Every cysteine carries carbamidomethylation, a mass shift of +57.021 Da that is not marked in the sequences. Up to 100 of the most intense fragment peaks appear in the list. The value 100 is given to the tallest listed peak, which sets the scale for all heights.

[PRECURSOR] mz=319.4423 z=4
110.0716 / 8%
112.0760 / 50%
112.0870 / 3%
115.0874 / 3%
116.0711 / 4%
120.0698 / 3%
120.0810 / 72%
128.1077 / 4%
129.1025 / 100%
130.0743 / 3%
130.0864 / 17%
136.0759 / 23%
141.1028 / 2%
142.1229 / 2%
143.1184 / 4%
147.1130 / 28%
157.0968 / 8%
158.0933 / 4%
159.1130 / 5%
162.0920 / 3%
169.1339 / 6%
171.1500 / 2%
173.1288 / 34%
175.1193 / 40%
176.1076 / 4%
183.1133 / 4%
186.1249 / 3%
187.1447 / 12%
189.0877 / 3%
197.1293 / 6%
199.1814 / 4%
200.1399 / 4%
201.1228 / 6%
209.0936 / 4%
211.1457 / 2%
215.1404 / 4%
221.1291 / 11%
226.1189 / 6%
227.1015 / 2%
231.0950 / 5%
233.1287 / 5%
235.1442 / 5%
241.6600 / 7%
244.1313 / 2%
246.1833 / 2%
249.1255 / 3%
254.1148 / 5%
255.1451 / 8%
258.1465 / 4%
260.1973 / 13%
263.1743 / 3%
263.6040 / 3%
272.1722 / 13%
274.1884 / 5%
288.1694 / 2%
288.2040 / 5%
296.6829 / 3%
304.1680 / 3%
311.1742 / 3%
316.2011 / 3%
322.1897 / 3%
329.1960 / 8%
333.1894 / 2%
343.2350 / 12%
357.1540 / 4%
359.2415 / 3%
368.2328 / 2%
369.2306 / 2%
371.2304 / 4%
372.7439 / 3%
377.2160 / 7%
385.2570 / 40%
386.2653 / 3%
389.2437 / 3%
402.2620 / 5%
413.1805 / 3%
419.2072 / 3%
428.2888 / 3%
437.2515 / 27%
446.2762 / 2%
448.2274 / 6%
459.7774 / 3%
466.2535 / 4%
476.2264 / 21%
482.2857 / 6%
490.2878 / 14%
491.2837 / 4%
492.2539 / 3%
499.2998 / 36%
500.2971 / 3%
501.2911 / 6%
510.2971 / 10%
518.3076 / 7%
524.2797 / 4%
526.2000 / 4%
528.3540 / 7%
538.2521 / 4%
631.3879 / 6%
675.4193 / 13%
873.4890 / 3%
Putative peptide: GVVTDKFGKPVK
Confidence in the match: 0.99
Modifications: none
Molecular formula: C59H99N15O16
Monoisotopic mass: 1273.7394 Da
Precursor error: +0.5 ppm
Share of listed intensity explained: 31%
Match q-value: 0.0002
Organism: Homo sapiens
Precursor neutral mass: 1273.740 Da
Ions assigned: [(129.10, "a(2)"), (120.08, "imm F"), (147.11, "y(1)"), (130.09, "y(1)-NH3"), (675.42, "y(6)"), (343.24, "y(3)"), (510.30, "y(9) 2+"), (157.10, "b(2)"), (528.35, "y(5)"), (501.29, "y(9)-H2O 2+"), (402.26, "y(7) 2+"), (459.78, "y(8) 2+"), (246.18, "y(2)")]

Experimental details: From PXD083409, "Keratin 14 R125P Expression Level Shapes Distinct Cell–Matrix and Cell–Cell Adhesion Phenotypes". The origin of the sample is Homo sapiens. The peptides result from digestion with trypsin. The instrument in this experiment was Q Exactive HF.